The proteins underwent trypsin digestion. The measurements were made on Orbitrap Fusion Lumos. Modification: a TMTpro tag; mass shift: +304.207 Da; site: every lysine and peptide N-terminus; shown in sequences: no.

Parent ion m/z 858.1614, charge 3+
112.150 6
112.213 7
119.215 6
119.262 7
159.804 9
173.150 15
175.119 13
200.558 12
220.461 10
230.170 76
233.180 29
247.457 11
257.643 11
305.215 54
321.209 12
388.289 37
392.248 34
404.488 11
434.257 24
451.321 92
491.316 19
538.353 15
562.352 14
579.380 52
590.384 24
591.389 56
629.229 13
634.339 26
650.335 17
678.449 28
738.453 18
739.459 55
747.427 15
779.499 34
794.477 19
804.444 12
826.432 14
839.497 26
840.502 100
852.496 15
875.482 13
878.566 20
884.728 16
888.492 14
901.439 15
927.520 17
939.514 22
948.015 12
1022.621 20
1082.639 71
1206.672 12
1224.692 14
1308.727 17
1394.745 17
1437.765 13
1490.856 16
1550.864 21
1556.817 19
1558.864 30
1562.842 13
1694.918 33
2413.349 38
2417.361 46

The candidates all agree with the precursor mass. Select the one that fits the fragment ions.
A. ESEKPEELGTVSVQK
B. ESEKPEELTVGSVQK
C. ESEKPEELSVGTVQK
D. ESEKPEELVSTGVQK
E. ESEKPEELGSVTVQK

Answer: E
b and y ions with a match: 13 for A, 12 for B, 13 for C, 12 for D and 16 for E.

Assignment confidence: confident, 99%
Fragment assignments: cleaved tag (305.215), b1 (434.257), y1 (451.321), y2-NH3 (562.352), y2 (579.380), b3 (650.335), y3 (678.449), y4 (779.499), b9++ (804.444), precursor-NH3+++ (852.496), y5 (878.566), b11-H2O++ (888.492), b12-NH3++ (939.514), b12++ (948.015), y7 (1022.621), b4 (1082.639), b6 (1308.727), b7 (1437.765), y11 (1490.856), b8 (1550.864), b10 (1694.918)